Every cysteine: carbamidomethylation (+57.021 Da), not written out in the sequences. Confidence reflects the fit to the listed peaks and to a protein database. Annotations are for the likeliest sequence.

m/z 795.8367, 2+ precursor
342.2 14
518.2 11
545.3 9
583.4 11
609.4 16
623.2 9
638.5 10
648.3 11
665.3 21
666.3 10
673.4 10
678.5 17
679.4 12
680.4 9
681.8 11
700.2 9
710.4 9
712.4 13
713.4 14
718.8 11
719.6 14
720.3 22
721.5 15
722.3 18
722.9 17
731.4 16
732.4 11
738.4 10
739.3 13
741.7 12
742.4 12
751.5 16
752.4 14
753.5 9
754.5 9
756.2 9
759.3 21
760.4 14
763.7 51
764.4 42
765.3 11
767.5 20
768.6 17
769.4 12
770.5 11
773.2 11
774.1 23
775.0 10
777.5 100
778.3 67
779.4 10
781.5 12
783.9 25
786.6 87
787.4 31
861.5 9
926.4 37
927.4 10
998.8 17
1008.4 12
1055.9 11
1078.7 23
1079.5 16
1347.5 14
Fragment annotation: 665.3 (y(6)), 764.4 (y(7) +V), 1008.4 (y(9) +ED), 1347.5 (y(12) +PEI), 738.4 (y(13)^2+ +K), 583.4 (b(5)), 712.4 (b(6) +E), 926.4 (b(8) +DV), 786.6 (precursor-18^2+), 666.3 (y(6) 13C), 765.3 (y(7) 13C), 927.4 (b(8) 13C)
What it could be:
1. DKPEIEDVGSDEEE | 99%
Monoisotopic mass: 1589.6581 Da
Mass error: +0.5 ppm
Explained intensity: 24%
Neutral mass: 1589.659 Da

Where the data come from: Sample details: run type: standard; material: synthetic tryptic peptide pool. The fragmentation method was CID, and the measurements were made on Orbitrap Fusion ETD. Expect fragment mass errors of up to 0.5 m/z. Material: synthetic peptides.